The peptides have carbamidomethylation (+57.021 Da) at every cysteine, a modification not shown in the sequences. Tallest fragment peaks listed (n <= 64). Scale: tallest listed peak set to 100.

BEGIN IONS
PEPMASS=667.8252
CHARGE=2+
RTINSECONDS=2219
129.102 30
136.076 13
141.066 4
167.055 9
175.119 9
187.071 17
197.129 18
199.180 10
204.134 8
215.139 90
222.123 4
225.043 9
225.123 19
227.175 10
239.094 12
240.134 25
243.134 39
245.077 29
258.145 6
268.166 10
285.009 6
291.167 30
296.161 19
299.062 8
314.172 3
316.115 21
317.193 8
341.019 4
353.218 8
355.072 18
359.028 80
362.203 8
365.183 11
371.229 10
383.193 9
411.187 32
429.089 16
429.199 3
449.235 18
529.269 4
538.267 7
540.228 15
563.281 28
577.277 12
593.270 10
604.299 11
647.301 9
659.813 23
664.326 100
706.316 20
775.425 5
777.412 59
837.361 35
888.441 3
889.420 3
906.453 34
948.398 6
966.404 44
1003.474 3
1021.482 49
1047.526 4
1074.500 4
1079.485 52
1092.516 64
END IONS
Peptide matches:
* ELADEITNSASGK | secure, 99%
Formula: C54H91N15O24
Mass error: -0.2 ppm
Cleavages seen: 10 of 12
Order not shown by the fragments: E1-L2, G12-K13
Fragment ions: 204.134 y(2)+, 291.167 y(3)+, 362.203 y(4)+, 449.235 y(5)+, 563.281 y(6)+, 664.326 y(7)+, 777.412 y(8)+, 906.453 y(9)+, 1021.482 y(10)+, 1092.516 y(11)+, 243.134 b(2)+, 314.172 b(3)+, 429.199 b(4)+, 129.102 y(1)-H2O+, 647.301 y(7)-NH3+, 888.441 y(9)-H2O+, 889.420 y(9)-NH3+, 1003.474 y(10)-H2O+, 1074.500 y(11)-H2O+, 225.123 b(2)-H2O+, 296.161 b(3)-H2O+, 411.187 b(4)-H2O+, 540.228 b(5)-H2O+, 215.139 a(2)+, 187.071 int(AD), 245.077 int(DE), 316.115 int(ADE)

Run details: organism=Homo sapiens. Fragment ions were generated by HCD.